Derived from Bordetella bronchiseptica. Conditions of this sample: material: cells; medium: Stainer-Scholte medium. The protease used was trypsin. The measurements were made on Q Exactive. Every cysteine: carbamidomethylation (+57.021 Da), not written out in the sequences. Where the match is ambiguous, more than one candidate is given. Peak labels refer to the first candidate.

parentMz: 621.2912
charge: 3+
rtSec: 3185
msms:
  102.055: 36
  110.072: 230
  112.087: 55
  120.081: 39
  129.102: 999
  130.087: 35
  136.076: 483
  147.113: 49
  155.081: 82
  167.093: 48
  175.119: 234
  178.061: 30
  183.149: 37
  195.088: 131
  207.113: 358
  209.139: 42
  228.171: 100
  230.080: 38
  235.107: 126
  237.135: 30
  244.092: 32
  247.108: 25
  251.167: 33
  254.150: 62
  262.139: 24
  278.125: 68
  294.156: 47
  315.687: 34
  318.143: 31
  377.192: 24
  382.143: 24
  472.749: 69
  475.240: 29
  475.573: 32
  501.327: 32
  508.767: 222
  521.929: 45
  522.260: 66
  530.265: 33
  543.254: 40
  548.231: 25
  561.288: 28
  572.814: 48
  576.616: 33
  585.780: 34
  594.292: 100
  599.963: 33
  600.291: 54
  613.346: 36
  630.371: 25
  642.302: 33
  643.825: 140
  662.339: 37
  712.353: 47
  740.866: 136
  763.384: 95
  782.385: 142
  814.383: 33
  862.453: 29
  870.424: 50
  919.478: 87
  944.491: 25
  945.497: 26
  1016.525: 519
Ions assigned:
102.06,imm. E
110.07,imm. H
112.09,imm. R-17
136.08,imm. Y
175.12,y1
207.11,a2
235.11,b2
251.17,y4^2+
294.16,GHV internal
315.69,y5^2+
318.14,b3-64
382.14,b3
472.75,y8^2+
501.33,y4
530.27,y9^2+
543.25,y14^3+
585.78,y10-17^2+
594.29,y10^2+
599.96,parent-64^3+
613.35,y5-17
630.37,y5
643.83,y11^2+
712.35,y12^2+
740.87,y13^2+
782.39,y14-64^2+
814.38,y14^2+
944.49,y8
945.50,y8 isotope
Candidates:
1. AYM[Oxidation]GHVQDNAEEAVRR | 99%
Modified residues: oxidation on M3
Elemental formula: C76H120N26O27S
Precursor error: -1.0 ppm
Matched intensity: 44%
Cleavages seen: 10 of 15
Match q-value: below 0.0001
Protein match: Hydantoinase B/oxoprolinase (L490_2794, A0ABR4RJK1)
Location: 901-916
Taxon: Bordetella bronchiseptica
Stretches of unproven order: A1-Y2, N9-E11, A13-R15